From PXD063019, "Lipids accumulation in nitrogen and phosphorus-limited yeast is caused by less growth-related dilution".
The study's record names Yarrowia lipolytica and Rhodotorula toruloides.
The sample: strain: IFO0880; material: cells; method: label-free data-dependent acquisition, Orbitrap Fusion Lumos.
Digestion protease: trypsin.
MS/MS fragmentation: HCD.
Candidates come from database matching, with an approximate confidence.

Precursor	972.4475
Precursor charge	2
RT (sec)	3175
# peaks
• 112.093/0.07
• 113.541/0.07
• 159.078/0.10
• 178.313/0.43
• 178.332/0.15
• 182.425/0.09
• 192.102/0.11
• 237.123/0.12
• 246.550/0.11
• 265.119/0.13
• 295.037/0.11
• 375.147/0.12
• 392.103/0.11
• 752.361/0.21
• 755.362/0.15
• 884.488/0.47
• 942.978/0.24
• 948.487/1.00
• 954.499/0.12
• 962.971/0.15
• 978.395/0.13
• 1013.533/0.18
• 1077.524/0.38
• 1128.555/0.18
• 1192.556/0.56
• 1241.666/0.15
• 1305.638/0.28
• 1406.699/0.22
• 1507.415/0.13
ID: YTGTDTLDEPVSETIM[Oxidation]R
Reliability: 0.90
Formula: C81H130N20O33S | Error: -1.3 ppm | Intensity explained: 63% | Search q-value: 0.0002
Interpreted peaks: 159.078 (TG internal) | 237.123 (a2) | 265.119 (b2) | 752.361 (b7) | 884.488 (y8-CH4SO) | 948.487 (y8) | 978.395 (b9-H2O) | 1013.533 (y9-CH4SO) | 1077.524 (y9) | 1128.555 (y10-CH4SO) | 1192.556 (b11) | 1305.638 (y11) | 1406.699 (y12)